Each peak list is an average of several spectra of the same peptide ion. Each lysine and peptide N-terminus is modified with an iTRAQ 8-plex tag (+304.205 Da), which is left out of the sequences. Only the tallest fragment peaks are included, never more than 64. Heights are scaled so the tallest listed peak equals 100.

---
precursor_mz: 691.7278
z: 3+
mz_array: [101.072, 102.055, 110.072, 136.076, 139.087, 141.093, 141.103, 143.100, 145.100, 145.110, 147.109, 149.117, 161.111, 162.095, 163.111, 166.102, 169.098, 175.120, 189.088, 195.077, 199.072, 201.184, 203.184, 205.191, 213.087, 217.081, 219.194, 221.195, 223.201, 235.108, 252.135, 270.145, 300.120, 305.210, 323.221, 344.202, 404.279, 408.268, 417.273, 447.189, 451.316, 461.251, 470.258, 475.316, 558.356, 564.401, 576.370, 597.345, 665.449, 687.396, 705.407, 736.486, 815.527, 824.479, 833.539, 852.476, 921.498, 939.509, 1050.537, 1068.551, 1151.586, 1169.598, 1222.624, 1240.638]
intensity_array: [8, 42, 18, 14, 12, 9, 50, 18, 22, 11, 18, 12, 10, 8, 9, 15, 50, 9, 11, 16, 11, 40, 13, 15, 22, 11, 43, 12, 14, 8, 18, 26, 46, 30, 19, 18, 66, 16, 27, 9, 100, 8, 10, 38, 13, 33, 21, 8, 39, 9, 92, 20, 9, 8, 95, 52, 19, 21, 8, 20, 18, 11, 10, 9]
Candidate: VATEFSETAPATLK
Estimated probability: 0.99
Formula: C79[13C]14H153N21[15N]2O29; Theoretical neutral mass: 2072.1615 Da; Explained intensity: 68%; Order not shown by the fragments: none
Fragment matches:
451.316 → y1
833.539 → y5
705.407 → b4
404.279 → b1
852.476 → b5
169.098 → internal AP
141.103 → internal AP-CO
102.055 → imm(E)
665.449 → y3
475.316 → b2
564.401 → y2
305.210 → tag ion
417.273 → y5 2+
270.145 → internal TAP
939.509 → b6
576.370 → b3
736.486 → y4
1068.551 → b7
921.498 → b6-H2O
252.135 → internal TAP-H2O
1151.586 → b8-H2O
408.268 → y5-H2O 2+
558.356 → b3-H2O
199.072 → internal SE-H2O
217.081 → internal SE
1169.598 → b8
189.088 → internal SE-CO
1222.624 → b9-H2O
1240.638 → b9
687.396 → b4-H2O
815.527 → y5-H2O
235.108 → internal FS
1050.537 → b7-H2O
824.479 → a5

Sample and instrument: In terms of species, the sample is from Escherichia coli. The experiment used HCD for fragmentation.